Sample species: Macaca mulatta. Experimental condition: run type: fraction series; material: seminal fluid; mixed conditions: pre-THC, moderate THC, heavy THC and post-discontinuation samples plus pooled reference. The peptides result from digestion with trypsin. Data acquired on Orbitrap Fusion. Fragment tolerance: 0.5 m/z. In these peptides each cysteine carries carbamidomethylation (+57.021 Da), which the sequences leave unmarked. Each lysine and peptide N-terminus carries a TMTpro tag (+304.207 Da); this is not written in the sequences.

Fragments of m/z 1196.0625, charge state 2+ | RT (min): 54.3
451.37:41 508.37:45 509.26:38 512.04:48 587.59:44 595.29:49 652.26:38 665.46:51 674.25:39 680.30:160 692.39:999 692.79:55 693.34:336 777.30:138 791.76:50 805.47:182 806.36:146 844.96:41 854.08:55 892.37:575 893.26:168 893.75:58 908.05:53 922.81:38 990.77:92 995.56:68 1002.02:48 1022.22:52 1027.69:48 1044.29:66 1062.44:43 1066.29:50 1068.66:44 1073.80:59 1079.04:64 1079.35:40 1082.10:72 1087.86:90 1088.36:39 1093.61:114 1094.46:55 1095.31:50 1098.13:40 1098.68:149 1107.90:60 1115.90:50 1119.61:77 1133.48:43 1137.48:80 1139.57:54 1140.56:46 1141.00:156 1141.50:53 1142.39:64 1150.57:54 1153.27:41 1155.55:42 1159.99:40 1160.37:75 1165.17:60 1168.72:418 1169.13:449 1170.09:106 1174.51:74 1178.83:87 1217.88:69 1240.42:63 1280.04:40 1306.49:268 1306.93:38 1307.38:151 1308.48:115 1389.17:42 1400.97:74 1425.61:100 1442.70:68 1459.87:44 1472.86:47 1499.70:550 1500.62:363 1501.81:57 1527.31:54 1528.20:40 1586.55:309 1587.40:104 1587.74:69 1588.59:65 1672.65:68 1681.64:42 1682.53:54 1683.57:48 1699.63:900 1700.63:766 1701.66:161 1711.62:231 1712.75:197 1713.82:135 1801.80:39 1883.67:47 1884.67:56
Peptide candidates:
1. SQCPDGSTCCELPSGK | high, 99%
Modified residues: only the fixed ones; Monoisotopic mass: 2390.1162 Da; Error: -2.4 ppm; Explained intensity: 50%; Cleavages seen: 10 of 15; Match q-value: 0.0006; Neutral mass: 2390.110 Da; Order not fixed by the main ion series: S1-C3, S7-T8, C9-E11
Fragment ions:
mz,ion
692.39,y4
1699.63,b12
1700.63,b12 13C
892.37,b5
1499.70,y11
1500.62,y11 13C
1586.55,b11
1711.62,y13
1712.75,y13 13C
805.47,y5
893.26,b5 13C
680.30,b3
777.30,b4
1587.40,b11 13C
1425.61,y10-NH3
1137.48,b8
1442.70,y10
1884.67,b14 13C
595.29,y3
1883.67,b14
508.37,y2
1681.64,b12-H2O
451.37,y1
652.26,a3